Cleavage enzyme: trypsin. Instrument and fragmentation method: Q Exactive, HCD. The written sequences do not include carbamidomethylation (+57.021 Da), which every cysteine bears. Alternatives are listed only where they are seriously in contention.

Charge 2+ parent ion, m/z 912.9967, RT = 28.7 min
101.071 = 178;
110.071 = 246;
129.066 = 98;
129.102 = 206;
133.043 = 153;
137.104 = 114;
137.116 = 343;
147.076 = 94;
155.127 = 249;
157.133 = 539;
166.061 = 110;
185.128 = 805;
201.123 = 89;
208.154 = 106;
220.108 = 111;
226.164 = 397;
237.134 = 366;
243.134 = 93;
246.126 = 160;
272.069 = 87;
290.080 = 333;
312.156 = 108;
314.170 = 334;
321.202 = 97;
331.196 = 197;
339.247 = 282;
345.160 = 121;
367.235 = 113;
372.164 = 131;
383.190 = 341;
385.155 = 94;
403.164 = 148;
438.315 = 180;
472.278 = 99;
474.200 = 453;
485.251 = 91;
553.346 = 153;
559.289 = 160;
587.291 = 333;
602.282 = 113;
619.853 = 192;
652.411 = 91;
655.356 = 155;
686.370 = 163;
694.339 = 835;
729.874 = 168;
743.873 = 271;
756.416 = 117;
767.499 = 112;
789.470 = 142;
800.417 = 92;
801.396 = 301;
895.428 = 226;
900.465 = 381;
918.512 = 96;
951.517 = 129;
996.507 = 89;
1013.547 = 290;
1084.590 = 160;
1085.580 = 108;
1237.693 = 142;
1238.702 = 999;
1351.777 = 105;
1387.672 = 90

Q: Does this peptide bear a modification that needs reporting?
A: Yes, the peptide carries a heavy SILAC label on K8 and a heavy SILAC label on K16.

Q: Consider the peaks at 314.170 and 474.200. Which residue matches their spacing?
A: gap=160.030; residue=cysteine (C) with carbamidomethylation; residue mass=160.031

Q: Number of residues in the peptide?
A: A total of 16 residues.

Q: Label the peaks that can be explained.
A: 1238.70 is y_11, 694.34 is b_12^2, 185.13 is b_2, 157.13 is a_2, 474.20 is b_4, 226.16 is y_2, 237.13 is int. HV, 137.12 is y_1-H2O, 314.17 is b_3, 290.08 is int. EC, 339.25 is y_3, 743.87 is b_13^2, 155.13 is y_1, 110.07 is immonium H, 619.85 is y_11^2, 438.32 is y_4, 686.37 is int. PSK(+8.01)EHV, 553.35 is y_5, 133.04 is immonium C(cam), 403.16 is int. LEC, 789.47 is y_7, 756.42 is y_13^2, 208.15 is y_2-H2O, 1351.78 is y_12, 321.20 is int. PSK(+8.01), 918.51 is y_8, 385.16 is int. LEC-H2O, 243.13 is int. LE, 800.42 is b_14^2, 652.41 is y_6, 1387.67 is b_12, 272.07 is int. EC-H2O

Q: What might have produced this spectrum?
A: ALECLPSK(+8.01)EHVDVIAK(+8.01) 0.99

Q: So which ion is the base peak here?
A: The peak at m/z 1238.702 is y_11: the last 11 residues (PSKEHVDVIAK), charge 1+.

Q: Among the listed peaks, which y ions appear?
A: y1, y2, y3, y4, y5, y6, y7, y8, y11, y12 and y13.